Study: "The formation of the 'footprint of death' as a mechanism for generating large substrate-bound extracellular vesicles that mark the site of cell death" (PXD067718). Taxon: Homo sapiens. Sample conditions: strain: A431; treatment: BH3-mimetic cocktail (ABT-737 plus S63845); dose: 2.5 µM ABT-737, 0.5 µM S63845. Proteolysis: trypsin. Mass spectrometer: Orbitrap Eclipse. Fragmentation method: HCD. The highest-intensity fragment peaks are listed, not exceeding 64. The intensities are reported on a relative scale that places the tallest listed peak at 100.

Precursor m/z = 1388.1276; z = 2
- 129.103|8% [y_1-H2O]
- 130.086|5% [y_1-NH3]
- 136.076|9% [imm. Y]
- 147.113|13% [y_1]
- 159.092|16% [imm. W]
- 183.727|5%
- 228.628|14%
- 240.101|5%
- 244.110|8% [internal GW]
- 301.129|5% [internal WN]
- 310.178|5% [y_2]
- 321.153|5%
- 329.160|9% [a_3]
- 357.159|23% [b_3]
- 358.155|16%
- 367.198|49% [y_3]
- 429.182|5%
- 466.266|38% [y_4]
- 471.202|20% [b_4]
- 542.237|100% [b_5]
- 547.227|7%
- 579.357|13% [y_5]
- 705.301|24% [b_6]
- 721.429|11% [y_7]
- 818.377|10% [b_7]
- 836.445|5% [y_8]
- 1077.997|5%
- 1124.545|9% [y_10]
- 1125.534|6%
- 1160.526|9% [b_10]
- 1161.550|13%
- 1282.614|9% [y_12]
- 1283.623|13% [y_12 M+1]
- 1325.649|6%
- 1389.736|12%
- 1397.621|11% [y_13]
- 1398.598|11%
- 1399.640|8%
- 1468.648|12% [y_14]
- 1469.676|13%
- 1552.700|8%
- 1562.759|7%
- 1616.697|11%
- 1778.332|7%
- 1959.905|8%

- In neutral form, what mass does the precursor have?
  The neutral mass is 2774.241 Da, from (m/z − 1.00728) × 2.

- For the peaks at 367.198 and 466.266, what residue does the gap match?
  Gap: 99.068 | Match: valine (V) | Residue mass: 99.068

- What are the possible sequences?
  (+42.01)-AGWNAYIDNLM(+15.99)ADGTC(+57.02)QDAAIVGYK
Posterior probability: 0.99

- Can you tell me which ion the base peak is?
  m/z 542.237 represents b_5, namely the first 5 residues (AGWNA), charge 1+.

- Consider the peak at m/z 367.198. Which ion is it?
  m/z 367.198 is identified as y_3, representing the last 3 residues (GYK), charge 1+.